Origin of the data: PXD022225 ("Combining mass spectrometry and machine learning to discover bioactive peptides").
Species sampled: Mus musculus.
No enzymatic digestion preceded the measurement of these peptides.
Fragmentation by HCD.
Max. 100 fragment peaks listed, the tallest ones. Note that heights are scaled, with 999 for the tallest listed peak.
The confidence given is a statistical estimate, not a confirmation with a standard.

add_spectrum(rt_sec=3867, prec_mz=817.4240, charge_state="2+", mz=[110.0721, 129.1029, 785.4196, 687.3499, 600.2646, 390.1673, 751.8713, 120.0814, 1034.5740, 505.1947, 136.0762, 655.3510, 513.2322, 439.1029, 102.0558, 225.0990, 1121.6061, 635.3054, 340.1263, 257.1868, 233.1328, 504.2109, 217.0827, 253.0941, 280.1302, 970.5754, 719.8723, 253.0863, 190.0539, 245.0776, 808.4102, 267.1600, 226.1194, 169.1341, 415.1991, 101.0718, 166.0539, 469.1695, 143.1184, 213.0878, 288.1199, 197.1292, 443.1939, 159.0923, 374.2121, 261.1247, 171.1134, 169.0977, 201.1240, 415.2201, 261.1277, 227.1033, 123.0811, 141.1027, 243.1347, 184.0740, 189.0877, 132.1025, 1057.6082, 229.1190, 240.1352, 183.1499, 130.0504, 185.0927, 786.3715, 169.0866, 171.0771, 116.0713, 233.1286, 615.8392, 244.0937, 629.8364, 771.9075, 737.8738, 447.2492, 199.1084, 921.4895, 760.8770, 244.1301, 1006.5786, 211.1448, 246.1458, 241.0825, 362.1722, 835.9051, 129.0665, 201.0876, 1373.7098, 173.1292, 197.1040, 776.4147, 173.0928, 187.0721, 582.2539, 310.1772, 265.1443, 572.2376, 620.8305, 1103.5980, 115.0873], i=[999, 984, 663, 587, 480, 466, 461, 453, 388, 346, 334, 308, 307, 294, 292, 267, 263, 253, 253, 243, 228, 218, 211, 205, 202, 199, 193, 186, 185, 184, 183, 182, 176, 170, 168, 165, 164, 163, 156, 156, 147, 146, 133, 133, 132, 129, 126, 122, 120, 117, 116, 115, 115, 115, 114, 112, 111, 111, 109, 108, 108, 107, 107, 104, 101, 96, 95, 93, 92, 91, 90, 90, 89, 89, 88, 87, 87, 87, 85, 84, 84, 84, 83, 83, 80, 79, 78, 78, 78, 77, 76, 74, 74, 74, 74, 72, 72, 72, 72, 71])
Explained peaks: 132.10 y_1+; 513.23 y_4+; 600.26 y_5+; 261.13 b_2+; 374.21 b_3+; 808.41 b_6+; 921.49 b_7+; 1034.57 b_8+; 1121.61 b_9+; 629.84 b_10++; 687.35 b_11++; 751.87 b_12++; 243.13 y_2-H2O+; 582.25 y_5-H2O+; 197.13 b_2-CH4SO+; 970.58 b_8-CH4SO+; 1057.61 b_9-CH4SO+; 1103.60 b_9-H2O+; 620.83 b_10-H2O++; 233.13 a_2+; 1006.58 a_8+; 785.42 precursor-CH4SO++; 340.13 internal-SHD; 469.17 internal-SHDE; 102.06 immonium E; 110.07 immonium H; 136.08 immonium Y
Putative peptide: M[Oxidation]IIYRDLISHDEL [99%]
Error: +9.4 ppm
Bond coverage: 9 of 12
From protein: Translationally-controlled tumor protein (Tpt1, P63028)
Location: 1-13
Organism: Mus musculus
Measured neutral mass: 1632.833 Da